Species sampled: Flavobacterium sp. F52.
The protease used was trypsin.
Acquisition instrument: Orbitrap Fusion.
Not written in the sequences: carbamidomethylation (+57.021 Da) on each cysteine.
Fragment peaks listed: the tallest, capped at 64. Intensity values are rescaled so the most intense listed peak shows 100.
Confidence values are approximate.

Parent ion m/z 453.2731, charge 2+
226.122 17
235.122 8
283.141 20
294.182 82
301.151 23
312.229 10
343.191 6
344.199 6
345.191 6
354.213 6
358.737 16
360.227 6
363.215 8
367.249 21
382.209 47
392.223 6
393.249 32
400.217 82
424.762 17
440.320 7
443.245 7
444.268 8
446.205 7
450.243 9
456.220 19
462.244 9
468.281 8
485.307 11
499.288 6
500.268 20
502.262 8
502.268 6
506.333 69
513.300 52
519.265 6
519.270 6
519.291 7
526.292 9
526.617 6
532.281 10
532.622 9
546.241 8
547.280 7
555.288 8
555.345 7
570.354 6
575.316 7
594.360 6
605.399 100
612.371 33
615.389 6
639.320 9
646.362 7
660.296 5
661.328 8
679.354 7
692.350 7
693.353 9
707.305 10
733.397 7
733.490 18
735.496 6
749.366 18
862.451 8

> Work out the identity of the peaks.
y2 = 294.182, y3 = 393.249, y4 = 506.333, y5 = 605.399, y6 = 733.490, y6++ = 367.249, y7++ = 424.762, b3 = 301.151, b4 = 400.217, b5 = 513.300, b6 = 612.371, y6-NH3++ = 358.737, b3-H2O = 283.141, b4-H2O = 382.209, b6-H2O = 594.360, a5 = 485.307, precursor-H2O++ = 444.268, internal VIV = 312.229, internal IVF = 360.227, internal KVIV = 440.320

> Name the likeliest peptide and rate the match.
{"GDKVIVFK": "99%"}
Likely also present: SKPHLNIGTIGHVDHGK (4+, m/z 453.25): b4 = 450.243, y4 = 456.220, y5 = 555.288, y7 = 749.366, y8 = 862.451